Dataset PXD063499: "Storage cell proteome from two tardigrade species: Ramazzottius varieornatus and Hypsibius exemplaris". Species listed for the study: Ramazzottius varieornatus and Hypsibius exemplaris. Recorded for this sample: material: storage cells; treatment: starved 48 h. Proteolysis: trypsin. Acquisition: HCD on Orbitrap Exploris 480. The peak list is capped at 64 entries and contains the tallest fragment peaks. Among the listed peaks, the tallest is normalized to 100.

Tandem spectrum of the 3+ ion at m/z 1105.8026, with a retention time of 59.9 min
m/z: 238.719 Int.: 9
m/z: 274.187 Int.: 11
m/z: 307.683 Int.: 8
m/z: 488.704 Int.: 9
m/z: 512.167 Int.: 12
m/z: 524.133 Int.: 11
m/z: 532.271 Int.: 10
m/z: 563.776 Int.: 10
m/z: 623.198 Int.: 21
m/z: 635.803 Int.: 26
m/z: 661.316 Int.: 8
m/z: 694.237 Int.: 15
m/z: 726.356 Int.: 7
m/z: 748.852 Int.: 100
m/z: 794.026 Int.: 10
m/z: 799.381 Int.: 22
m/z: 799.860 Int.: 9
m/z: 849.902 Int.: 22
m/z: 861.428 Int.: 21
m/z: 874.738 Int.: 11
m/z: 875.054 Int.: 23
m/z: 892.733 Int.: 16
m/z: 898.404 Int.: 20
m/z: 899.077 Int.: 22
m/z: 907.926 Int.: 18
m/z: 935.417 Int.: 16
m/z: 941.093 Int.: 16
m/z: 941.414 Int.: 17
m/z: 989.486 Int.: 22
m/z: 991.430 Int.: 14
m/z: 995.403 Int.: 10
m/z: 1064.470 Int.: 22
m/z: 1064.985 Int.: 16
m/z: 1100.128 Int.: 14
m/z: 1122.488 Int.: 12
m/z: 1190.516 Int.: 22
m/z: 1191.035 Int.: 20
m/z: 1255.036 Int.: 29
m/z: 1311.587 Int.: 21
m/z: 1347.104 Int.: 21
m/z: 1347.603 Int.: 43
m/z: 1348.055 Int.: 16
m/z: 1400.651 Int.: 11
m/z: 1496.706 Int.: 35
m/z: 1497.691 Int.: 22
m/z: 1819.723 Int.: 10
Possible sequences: {"VEDC[Trioxidation]QALEHDGQEDTTPESGHQSLEEEVR": 0.85}
Mods: trioxidation on C4; Calculated mass: 3314.3753 Da; Mass error: +3.2 ppm; Bond coverage: 15 of 28; Protein match: Vitellogenin domain-containing protein (RvY_01091-1, A0A1D1UL60); Position in protein: 98-126
Fragment annotation: 274.187 y(2) | 532.271 y(4) | 661.316 y(5) | 861.428 y(7) | 989.486 y(8) | 563.776 y(9)²⁺ | 635.803 y(11)²⁺ | 1496.706 y(13) | 748.852 y(13)²⁺ | 799.381 y(14)²⁺ | 849.902 y(15)²⁺ | 1064.470 y(19)²⁺ | 1190.516 y(21)²⁺ | 1255.036 y(22)²⁺ | 1311.587 y(23)²⁺ | 1347.104 y(24)²⁺ | 623.198 b(5) | 694.237 b(6) | 1819.723 b(16) | 898.404 y(16)-H2O²⁺ | 1100.128 p-NH3³⁺ | 524.133 int. EDC[Trioxidation]Q | 1347.603 y(24)²⁺ M+1